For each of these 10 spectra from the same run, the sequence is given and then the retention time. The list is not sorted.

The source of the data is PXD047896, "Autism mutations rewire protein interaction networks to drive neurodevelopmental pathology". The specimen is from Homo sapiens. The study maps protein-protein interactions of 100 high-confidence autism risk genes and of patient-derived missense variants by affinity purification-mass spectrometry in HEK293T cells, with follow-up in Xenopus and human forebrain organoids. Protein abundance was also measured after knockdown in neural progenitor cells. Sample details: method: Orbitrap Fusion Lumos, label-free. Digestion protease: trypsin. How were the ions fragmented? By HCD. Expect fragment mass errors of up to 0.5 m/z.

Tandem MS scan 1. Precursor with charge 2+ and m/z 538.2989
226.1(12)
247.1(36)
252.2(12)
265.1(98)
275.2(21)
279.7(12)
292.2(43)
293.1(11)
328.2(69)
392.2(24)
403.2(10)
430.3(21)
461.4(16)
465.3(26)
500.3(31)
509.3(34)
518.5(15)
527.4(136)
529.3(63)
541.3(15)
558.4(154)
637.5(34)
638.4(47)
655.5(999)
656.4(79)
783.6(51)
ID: EYKPPGTRK, probability 99%
Fragment matches: {"a2": 265.1, "b2-H2O": 275.2, "b3-H2O": 403.2, "b4-H2O": 500.3, "prec-H2O(2+)": 529.3, "y5": 558.4, "y6-H2O": 637.5, "y6-NH3": 638.4, "y6": 655.5, "y6 13C": 656.4, "y7": 783.6}
Recorded at 13.2 min

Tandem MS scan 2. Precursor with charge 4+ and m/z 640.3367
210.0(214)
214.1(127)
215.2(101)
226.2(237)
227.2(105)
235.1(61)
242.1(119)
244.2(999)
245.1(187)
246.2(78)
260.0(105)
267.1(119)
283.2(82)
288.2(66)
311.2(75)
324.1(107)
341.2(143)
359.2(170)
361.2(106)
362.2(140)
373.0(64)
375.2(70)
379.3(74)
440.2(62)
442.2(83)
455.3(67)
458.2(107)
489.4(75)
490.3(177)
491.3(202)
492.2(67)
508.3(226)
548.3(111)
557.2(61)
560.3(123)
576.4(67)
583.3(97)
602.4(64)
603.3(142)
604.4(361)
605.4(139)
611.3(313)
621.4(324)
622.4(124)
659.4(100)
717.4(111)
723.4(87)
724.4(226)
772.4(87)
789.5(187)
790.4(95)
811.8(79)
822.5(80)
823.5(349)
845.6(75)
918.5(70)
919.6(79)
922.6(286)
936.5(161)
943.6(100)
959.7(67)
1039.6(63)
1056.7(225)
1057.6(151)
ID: QLHEIPAFYC[+57.0215]PDKNKVNFIPK, probability 99%
Fragment matches: {"a2": 214.1, "y2-H2O": 226.2, "b2": 242.1, "y2": 244.2, "b5(2+)": 311.2, "b3-H2O": 361.2, "b3": 379.3, "b4-H2O": 490.3, "b4-NH3": 491.3, "b4-NH3 13C": 492.2, "b4": 508.3, "b5-H2O": 603.3, "b5-NH3": 604.4, "b5-NH3 13C": 605.4, "b5": 621.4, "b5 13C": 622.4, "y6": 717.4, "b7-NH3 or b19(3+)": 772.4, "b7": 789.5, "b7 13C": 790.4, "y7": 845.6, "b8-H2O": 918.5, "b8-NH3": 919.6, "b8": 936.5, "y8": 959.7}
Recorded at 35.9 min

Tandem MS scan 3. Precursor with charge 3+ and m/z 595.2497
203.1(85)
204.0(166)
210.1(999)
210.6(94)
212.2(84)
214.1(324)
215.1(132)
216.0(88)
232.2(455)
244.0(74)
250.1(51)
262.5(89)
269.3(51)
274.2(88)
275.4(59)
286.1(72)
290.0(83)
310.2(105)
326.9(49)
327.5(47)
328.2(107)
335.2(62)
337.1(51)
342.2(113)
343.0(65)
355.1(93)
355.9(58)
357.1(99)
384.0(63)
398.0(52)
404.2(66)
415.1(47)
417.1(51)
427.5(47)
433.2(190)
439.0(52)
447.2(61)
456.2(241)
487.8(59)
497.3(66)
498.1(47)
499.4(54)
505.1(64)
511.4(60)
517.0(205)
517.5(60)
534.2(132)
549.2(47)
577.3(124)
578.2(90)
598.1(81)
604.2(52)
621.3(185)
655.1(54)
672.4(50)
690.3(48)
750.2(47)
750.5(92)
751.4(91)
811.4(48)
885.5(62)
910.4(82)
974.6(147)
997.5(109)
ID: MAASGSQGPSC[+57.0215]ESTSNGR, probability 99%
Fragment matches: {"b2": 203.1, "b5(2+)": 210.1, "y2-H2O": 214.1, "y2": 232.2, "b3": 274.2, "y3-H2O": 328.2, "y4": 433.2, "y9(2+)": 499.4, "y5": 534.2, "y6": 621.3, "b8": 690.3, "y8": 910.4, "y9": 997.5}
Recorded at 16.4 min

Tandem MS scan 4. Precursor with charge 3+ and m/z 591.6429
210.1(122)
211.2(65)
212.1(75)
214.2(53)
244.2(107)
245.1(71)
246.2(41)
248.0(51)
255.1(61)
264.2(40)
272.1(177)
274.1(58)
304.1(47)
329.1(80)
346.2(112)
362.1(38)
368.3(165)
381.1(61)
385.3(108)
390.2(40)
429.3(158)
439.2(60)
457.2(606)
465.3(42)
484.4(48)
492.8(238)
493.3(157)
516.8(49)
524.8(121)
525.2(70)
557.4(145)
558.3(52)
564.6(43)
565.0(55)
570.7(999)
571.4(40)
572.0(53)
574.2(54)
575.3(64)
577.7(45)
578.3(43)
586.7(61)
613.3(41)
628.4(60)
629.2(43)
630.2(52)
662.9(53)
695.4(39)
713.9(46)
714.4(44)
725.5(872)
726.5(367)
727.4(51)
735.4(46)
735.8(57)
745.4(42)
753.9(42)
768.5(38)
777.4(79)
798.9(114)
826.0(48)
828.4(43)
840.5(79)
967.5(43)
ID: RM[+15.9949]PQTFRDPATAPLR, probability 95%
Fragment matches: {"b2": 304.1, "y3-NH3": 368.3, "y3": 385.3, "b8(2+)": 524.8, "y5": 557.4, "y5 13C": 558.3, "b5-NH3": 613.3, "y6": 628.4, "y7": 725.5, "y7 13C": 726.5, "y13(2+)": 735.4, "b6": 777.4, "y8": 840.5}
Recorded at 23.3 min

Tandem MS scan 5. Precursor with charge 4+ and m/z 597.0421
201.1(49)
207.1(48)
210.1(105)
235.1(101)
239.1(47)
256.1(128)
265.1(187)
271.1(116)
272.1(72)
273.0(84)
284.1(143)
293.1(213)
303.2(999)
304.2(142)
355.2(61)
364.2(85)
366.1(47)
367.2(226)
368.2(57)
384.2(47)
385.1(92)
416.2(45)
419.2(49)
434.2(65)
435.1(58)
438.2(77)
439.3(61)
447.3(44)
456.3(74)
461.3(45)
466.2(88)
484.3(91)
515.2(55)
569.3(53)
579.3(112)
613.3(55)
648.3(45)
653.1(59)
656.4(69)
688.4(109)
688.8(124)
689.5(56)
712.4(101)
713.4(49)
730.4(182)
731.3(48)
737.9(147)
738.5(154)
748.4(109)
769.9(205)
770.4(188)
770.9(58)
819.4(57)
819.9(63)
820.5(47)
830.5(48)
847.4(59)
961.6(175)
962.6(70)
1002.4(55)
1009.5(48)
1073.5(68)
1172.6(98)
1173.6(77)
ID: YEAPWTVYAM[+15.9949]NWSVRPDKR, probability 99%
Fragment matches: {"a2": 265.1, "b2": 293.1, "y2": 303.2, "b3": 364.2, "b4": 461.3, "y4": 515.2, "y9(2+)": 579.3, "y10(2+)": 653.1, "y11(2+)": 688.8, "b6-H2O": 730.4, "b6-H2O 13C": 731.3, "b18(3+)": 737.9, "b6": 748.4, "y12(2+)": 769.9, "y6": 770.4, "b7": 847.4}
Recorded at 41.6 min

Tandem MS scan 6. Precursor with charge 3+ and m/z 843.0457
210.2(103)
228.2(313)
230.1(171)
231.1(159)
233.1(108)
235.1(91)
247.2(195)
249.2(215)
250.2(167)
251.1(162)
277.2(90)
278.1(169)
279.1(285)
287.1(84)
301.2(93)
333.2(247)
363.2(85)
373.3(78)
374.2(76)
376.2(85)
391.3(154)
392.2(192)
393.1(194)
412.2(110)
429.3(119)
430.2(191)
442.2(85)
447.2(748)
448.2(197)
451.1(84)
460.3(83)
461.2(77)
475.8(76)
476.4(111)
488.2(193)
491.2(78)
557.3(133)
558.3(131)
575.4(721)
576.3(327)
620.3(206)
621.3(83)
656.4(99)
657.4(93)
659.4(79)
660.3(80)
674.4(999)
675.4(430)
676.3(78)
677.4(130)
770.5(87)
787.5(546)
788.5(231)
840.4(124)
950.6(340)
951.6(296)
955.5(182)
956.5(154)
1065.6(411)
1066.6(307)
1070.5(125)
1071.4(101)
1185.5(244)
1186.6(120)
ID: KVYNDGYDDDNYDYIVKNGEK, probability 99%
Fragment matches: {"b2-H2O": 210.2, "b2": 228.2, "y3": 333.2, "a3": 363.2, "b3-H2O": 373.3, "b3": 391.3, "y4-H2O": 429.3, "y4-NH3": 430.2, "y4": 447.2, "y4 13C": 448.2, "y8(2+)": 475.8, "y5": 575.4, "y5 13C": 576.3, "b5": 620.3, "b5 13C": 621.3, "y6-H2O": 656.4, "b6-H2O": 659.4, "b6-NH3": 660.3, "y6": 674.4, "y6 13C": 675.4, "b6": 677.4, "y7-NH3": 770.5, "y7": 787.5, "y7 13C": 788.5, "b7": 840.4, "y8": 950.6, "b8": 955.5, "y9": 1065.6, "y9 13C": 1066.6, "b9": 1070.5, "b9 13C": 1071.4, "b10": 1185.5, "b10 13C": 1186.6}
Recorded at 29.8 min

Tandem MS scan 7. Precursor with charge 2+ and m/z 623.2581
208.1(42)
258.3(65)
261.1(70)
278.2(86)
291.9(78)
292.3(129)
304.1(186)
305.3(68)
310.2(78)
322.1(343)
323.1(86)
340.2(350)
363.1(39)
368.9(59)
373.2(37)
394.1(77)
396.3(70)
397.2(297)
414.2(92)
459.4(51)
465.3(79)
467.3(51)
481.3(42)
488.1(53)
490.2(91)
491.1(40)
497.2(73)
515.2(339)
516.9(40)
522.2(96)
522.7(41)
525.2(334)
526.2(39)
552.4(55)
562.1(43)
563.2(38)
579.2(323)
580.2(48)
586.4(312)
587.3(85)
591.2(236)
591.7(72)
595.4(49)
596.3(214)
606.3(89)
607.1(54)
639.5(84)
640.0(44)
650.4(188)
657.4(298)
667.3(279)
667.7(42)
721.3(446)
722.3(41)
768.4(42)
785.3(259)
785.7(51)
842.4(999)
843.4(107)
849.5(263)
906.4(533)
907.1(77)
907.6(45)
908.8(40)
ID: DSHGQAAPC[+57.0215]M[+15.9949]R, probability 98%
Fragment matches: {"y2-H2O": 304.1, "y2": 322.1, "b3": 340.2, "b4": 397.2, "y3-NH3": 465.3, "y9(2+)": 522.2, "b5": 525.2, "b5 13C": 526.2, "y4": 579.2, "y4 13C": 580.2, "b6": 596.3, "y5": 650.4, "b7": 667.3, "y6": 721.3, "y6 13C": 722.3, "y7": 849.5, "y8": 906.4}
Recorded at 12.7 min

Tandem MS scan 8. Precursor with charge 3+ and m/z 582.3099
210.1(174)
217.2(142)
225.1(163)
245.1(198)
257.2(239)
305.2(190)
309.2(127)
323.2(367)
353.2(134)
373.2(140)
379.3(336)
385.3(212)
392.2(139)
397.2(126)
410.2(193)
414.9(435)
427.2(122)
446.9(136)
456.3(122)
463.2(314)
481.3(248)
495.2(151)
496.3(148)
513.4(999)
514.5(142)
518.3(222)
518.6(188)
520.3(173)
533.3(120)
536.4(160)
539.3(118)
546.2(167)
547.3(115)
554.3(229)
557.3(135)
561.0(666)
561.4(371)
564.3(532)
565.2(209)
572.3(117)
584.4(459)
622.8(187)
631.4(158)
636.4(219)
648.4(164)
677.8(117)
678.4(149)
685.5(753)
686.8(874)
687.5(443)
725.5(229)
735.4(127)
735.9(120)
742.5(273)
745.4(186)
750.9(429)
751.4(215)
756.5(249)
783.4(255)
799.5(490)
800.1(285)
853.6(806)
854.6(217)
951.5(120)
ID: M[+15.9949]PQTFRDPATAPLRK, probability 99%
Fragment matches: {"a2": 217.2, "b2": 245.1, "y4(2+)": 257.2, "b3": 373.2, "y8(2+)": 427.2, "b7(2+)": 446.9, "y4": 513.4, "y4 13C": 514.5, "b10-H2O(2+)": 572.3, "y5": 584.4, "y11(2+)": 636.4, "y6": 685.5, "y12(2+)": 686.8, "y13(2+)": 750.9, "y7": 756.5, "y14(2+)": 799.5, "y8": 853.6, "y8 13C": 854.6}
Recorded at 22.8 min

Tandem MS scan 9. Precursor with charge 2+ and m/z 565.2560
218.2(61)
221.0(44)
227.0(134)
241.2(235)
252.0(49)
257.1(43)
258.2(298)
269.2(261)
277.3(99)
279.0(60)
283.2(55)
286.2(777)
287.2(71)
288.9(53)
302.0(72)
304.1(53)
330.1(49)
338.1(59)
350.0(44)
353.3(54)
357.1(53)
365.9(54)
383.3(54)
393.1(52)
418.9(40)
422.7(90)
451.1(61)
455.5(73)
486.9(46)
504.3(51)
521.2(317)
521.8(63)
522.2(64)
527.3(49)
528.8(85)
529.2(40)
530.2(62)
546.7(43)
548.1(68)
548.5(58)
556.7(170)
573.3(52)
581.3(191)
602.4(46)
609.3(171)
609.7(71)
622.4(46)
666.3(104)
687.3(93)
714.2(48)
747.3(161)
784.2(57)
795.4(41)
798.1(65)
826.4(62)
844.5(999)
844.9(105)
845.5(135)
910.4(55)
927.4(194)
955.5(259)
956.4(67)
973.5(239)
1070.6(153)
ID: REPPEGC[+57.0215]ER, probability 99%
Fragment matches: {"a2": 258.2, "b2-NH3": 269.2, "b2": 286.2, "y2": 304.1, "b3": 383.3, "y7(2+)": 422.7, "y4-NH3": 504.3, "y4": 521.2, "a5": 581.3, "b5": 609.3, "b6": 666.3, "y6": 747.3, "y7": 844.5, "a8": 927.4, "b8": 955.5, "y8": 973.5}
Recorded at 12.8 min

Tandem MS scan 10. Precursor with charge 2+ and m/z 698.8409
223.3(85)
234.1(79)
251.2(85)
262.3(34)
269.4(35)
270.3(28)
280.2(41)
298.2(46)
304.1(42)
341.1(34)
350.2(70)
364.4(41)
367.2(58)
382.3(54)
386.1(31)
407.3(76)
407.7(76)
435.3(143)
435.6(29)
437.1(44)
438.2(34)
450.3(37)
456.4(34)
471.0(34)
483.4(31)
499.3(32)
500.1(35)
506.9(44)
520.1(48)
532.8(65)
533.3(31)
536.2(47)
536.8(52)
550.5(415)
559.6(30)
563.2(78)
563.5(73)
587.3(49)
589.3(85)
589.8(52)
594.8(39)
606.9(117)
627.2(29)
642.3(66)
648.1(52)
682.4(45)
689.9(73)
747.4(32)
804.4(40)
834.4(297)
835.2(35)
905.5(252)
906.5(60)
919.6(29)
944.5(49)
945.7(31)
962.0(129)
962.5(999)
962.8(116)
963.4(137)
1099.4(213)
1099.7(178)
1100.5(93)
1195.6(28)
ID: LALHGASC[+57.0215]STHSR, probability 99%
Fragment matches: {"y2": 262.3, "b3-H2O": 280.2, "b3": 298.2, "y3-NH3": 382.3, "a4": 407.3, "b4": 435.3, "y4-NH3": 483.4, "y10(2+)": 550.5, "b6": 563.5, "y5": 587.3, "y11(2+)": 606.9, "y6": 747.4, "y7": 834.4, "y8": 905.5, "y8 13C": 906.5, "y9-H2O": 944.5, "y9-H2O 13C": 945.7, "y9": 962.5, "y10": 1099.4, "y11-NH3": 1195.6}
Recorded at 15.3 min